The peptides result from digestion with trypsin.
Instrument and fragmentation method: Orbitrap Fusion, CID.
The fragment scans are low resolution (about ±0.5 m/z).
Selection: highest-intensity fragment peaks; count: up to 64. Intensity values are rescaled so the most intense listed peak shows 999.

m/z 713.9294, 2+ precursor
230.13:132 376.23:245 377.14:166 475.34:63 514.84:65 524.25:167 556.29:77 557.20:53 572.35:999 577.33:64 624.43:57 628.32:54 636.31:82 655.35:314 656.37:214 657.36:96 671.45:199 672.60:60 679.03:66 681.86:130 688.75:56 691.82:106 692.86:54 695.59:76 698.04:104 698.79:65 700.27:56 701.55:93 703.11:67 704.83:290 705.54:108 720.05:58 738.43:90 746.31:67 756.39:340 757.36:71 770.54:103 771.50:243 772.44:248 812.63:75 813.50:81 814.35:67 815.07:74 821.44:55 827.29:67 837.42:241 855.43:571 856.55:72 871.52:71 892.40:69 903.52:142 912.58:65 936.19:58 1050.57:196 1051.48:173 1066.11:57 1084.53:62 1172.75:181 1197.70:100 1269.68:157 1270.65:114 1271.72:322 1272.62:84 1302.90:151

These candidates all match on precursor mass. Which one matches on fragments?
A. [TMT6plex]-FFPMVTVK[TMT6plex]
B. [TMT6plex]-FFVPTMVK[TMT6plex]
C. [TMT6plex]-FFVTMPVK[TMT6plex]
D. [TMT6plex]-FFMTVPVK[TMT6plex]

D, i.e. [TMT6plex]-FFMTVPVK[TMT6plex]. Tally of matched b and y ions: 7 for A, 9 for B, 10 for C and 13 for D.

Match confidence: very strong, 99%
Interpreted peaks: 376.23: y1; 475.34: y2; 524.25: b2; 572.35: y3; 655.35: b3; 671.45: y4; 672.60: y4 iso1; 704.83: p-H2O 2+; 738.43: b4-H2O; 756.39: b4; 757.36: b4 iso1; 772.44: y5; 837.42: b5-H2O; 855.43: b5; 856.55: b5 iso1; 903.52: y6; 1050.57: y7